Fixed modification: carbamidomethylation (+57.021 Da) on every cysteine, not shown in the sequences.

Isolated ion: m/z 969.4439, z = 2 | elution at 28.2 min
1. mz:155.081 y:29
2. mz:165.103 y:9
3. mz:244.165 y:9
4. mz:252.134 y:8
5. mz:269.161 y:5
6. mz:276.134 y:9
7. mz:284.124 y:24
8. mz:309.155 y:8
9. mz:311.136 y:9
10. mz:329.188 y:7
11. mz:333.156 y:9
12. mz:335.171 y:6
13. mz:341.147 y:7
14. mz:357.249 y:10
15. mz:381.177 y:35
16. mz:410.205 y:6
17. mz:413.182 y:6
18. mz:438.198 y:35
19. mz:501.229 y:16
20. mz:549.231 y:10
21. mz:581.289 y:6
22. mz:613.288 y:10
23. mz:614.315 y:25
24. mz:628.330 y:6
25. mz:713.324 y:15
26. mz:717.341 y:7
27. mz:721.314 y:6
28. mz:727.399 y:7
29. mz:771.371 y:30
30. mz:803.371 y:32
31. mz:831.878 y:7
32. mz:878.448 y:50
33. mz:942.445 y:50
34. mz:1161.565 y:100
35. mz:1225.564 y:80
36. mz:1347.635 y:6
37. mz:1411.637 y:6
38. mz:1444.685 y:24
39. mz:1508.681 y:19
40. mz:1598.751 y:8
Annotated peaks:
y10 942.445
y13 1225.564
y13^2 613.288
y15 1411.637
y16 1508.681
y17^2 803.371
y18^2 831.878
b2 276.134
b3 333.156
b7 713.324
b4-NH3 413.182
int. GPP 252.134
int. PGE 284.124
int. GPPG 309.155
int. GEPG 341.147
int. PPGE 381.177
int. PGEPG 438.198
Candidate: FQGPPGEPGEP(ox)GASGPMGPR (likely); or FQGPPGEPGEPGASGPM(ox)GPR (long shot)
Positional isomers that this scan does not fully resolve.
Precursor neutral mass: 1936.873 Da

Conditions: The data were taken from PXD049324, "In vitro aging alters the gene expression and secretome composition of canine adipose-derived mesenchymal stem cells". Sample species: Canis lupus familiaris. Recorded for this sample: strain: adipose-derived mesenchymal stem cells; material: secretome (conditioned culture medium); health: healthy donor; medium: serum-free DMEM low glucose, 48 h; extract: TCA/deoxycholate protein precipitation, trypsin digest. Digestion protease: trypsin. What were the spectra measured on? Q Exactive Plus.